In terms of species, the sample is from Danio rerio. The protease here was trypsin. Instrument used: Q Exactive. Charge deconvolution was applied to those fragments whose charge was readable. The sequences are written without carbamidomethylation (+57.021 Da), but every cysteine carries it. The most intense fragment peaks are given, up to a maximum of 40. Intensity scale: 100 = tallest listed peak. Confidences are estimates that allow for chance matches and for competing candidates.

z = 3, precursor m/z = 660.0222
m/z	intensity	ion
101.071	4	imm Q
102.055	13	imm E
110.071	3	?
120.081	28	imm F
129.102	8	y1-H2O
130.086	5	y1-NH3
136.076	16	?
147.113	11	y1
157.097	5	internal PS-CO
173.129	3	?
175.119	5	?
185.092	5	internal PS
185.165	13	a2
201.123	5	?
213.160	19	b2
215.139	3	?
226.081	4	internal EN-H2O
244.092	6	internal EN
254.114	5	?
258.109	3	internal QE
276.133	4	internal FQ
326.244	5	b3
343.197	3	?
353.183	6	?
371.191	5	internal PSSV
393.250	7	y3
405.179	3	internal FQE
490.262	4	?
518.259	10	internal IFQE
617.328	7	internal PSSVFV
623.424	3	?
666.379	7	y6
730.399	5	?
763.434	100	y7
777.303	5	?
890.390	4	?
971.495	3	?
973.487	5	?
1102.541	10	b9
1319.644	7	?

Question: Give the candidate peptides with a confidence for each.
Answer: VLIFQEENEIPSSVFVK (very high, 99%)

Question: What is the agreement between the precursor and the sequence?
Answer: The computed m/z is 660.0226; the error is therefore -0.6 ppm.

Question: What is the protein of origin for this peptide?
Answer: Caveolae-associated protein 2b (cavin2b, F1R665), residues 182 to 198.

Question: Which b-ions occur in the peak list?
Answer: b2, b3 and b9.